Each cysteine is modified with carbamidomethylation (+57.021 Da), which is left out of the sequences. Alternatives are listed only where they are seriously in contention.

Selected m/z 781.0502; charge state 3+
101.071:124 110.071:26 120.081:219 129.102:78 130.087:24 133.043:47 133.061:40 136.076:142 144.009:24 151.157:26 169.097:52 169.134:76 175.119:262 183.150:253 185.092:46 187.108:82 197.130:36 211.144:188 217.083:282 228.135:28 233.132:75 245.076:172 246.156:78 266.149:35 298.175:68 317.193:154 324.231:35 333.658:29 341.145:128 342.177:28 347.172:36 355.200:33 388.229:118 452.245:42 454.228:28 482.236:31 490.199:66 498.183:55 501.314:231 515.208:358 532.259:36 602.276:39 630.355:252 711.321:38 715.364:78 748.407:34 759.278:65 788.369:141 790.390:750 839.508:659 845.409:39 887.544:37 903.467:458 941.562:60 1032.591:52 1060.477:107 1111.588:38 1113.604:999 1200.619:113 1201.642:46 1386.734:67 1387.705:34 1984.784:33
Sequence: DEPSSENPVSVSPLLCELAAAR
ID confidence: 99%
Modifications: only the fixed ones
Molecular formula: C98H161N27O37S
Error: +0.9 ppm
Explained intensity: 67%
Bond coverage: 12 of 21
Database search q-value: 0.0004
Protein match: ATP-dependent 6-phosphofructokinase (pfk, O15648)
Location: 67-88
Protein's organism: Trypanosoma brucei
Observed mass: 2340.129 Da
Order taken from the database: D1-E2, P3-N7, P8-V9, S10-S12, P13-L14
Ion assignments: y1 175.119; y2 246.156; y3 317.193; y4 388.229; y5 501.314; y6 630.355; y7 790.390; y8 903.467; y8++ 452.245; y10 1113.604; y13 1386.734; b2 245.076; b7 759.278; b5-H2O 498.183; a2 217.083; VS-H2O internal 169.097; PV-CO internal 169.134; PL-CO internal 183.150; PS internal 185.092; VS internal 187.108; PV internal 197.130; PL internal 211.144; SPL internal 298.175; PLL internal 324.231; ENP internal 341.145; PSSEN internal 515.208; imm C(cam) 133.043

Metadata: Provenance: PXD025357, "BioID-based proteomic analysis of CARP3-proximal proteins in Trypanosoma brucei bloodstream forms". Source species: Trypanosoma brucei. Recorded for this sample: material: cells; time: bloodstream form. Proteins were proteolysed with trypsin. MS instrument: Q Exactive. The peak lists were processed by MaxQuant, which moves fragments of known charge to their 1+ m/z.